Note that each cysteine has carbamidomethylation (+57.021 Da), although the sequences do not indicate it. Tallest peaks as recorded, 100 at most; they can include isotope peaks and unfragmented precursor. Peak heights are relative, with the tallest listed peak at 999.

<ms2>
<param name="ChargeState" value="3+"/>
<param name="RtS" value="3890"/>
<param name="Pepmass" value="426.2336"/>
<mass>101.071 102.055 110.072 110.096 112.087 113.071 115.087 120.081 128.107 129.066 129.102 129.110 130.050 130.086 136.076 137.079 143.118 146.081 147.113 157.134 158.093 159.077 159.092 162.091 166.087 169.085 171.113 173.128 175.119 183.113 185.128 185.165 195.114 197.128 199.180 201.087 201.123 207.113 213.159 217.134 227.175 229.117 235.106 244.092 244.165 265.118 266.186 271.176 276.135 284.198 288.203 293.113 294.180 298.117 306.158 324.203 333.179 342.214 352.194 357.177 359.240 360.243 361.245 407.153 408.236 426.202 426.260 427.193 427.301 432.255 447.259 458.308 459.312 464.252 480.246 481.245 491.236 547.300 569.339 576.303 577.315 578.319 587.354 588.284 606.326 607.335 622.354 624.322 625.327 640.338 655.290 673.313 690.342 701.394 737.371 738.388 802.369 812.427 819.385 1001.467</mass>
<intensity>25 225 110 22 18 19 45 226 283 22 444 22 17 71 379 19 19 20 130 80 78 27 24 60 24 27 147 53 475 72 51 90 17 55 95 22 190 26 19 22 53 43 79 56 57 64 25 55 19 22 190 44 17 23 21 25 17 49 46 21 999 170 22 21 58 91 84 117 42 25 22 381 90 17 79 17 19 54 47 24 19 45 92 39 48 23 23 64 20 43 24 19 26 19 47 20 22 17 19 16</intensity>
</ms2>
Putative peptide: M(+15.99)TREREVALR [very likely, 85%]
Mods: oxidation on M1; Elemental formula: C51H93N19O17S; Intensity explained: 39%; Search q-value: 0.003; Source protein: Uncharacterized protein (Fibp, Q8BTK1); Residues: 1-10; Protein's organism: Mus musculus; Measured neutral mass: 1275.679 Da; Residues whose order the peaks leave open: M1-R5
Fragment annotation: y3 = 359.240, y1 = 175.119, y4 = 458.308, imm(E) = 102.055, y2 = 288.203, y3 13C = 360.243, y5 = 587.354, y4 13C = 459.312, y1-NH3 = 158.093, y2-NH3 = 271.176, y3-NH3 = 342.214, y5-H2O = 569.339, b5 = 690.342, internal VAL = 284.198, y3 13C2 = 361.245, b5-NH3 = 673.313, b6 = 819.385, imm(R-NH3) = 112.087, y5++ = 294.180

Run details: Sample: Mus musculus. Sample conditions: material: whole brain lysate immunoprecipitate; treatment: anti-Gαo IP, GDP; dose: 100 µM nucleotide; extract: gel plug in-gel tryptic digest. Digestion of the proteins employed trypsin. Mass spectrometer: Q Exactive Plus.